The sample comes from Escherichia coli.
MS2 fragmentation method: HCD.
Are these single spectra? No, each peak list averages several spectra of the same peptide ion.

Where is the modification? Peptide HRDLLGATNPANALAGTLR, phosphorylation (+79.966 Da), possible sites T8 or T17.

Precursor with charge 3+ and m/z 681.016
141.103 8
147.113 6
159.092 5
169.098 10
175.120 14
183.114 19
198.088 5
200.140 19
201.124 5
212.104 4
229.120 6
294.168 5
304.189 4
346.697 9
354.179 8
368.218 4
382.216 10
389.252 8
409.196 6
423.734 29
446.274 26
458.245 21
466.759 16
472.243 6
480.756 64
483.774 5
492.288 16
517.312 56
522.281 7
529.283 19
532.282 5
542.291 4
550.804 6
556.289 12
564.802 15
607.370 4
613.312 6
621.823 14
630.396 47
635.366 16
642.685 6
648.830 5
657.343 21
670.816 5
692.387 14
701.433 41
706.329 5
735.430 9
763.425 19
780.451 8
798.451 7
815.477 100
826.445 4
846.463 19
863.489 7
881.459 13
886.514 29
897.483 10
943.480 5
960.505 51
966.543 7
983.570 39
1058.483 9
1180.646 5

T8 is the modified position, so the peptide reads HRDLLGAT(ph)NPANALAGTLR. T8 accounts for y5 at 517.312, y6 at 630.396 and y8 at 815.477, which T17 cannot do.

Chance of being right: 99%
Fragment annotation:
int(PA-CO): 141.10
int(PA): 169.10
y1: 175.12
int(DL-CO): 201.12
int(NP): 212.10
int(DL): 229.12
b2: 294.17
b6++: 346.70
int(PANA): 354.18
b7++: 382.22
y3: 389.25
b3: 409.20
b8-H3PO4++: 423.73
y4: 446.27
b9-H3PO4++: 480.76
y10-NH3++: 483.77
y10++: 492.29
y5: 517.31
b4: 522.28
b10-H3PO4++: 529.28
b11-H3PO4++: 564.80
a5: 607.37
b12-H3PO4++: 621.82
y6: 630.40
b5: 635.37
b13-H3PO4++: 657.34
b12++: 670.82
b6: 692.39
y7: 701.43
b13++: 706.33
a7: 735.43
b7: 763.43
y8-NH3: 798.45
y8: 815.48
b8-H3PO4: 846.46
y9: 886.51
b9-H3PO4: 960.51
y10-NH3: 966.54
y10: 983.57
b9: 1058.48
y12-H3PO4: 1180.65